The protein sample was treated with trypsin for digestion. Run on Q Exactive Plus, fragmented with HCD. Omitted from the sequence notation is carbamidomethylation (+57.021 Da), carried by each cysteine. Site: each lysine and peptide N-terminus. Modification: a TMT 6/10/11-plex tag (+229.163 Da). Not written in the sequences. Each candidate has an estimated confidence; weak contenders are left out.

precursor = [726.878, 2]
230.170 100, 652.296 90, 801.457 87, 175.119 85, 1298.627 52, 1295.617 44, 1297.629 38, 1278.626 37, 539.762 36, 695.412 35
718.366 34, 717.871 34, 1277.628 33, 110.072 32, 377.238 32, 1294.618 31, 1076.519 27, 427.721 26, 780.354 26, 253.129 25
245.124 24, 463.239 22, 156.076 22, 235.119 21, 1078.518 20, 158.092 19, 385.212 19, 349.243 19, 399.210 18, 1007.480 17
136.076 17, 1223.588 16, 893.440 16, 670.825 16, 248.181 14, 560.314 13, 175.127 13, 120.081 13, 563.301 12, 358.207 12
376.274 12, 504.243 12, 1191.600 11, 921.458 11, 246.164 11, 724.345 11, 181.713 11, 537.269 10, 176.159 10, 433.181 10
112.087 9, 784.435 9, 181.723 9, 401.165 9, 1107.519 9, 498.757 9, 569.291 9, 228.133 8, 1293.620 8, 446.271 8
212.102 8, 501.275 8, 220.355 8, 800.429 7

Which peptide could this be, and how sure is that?
FCDQLNALSR (prob. 0.99)

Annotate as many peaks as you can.
112.087,Imm-R-NH3
120.081,Imm-F
158.092,y1-NH3
175.119,y1
228.133,internal LN
230.170,cleaved tag
245.124,y2-NH3
349.243,a1
358.207,y3-NH3
377.238,b1
446.271,y4
537.269,b2
560.314,y5
652.296,b3
717.871,precursor-H2O^2
718.366,precursor-NH3^2
780.354,b4
784.435,y7-NH3
801.457,y7
893.440,b5
1007.480,b6
1076.519,y9
1078.518,b7
1191.600,b8
1278.626,b9

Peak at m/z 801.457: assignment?
Ion: y7. m/z: 801.457. Corresponds to the last 7 residues (QLNALSR), charge 1+.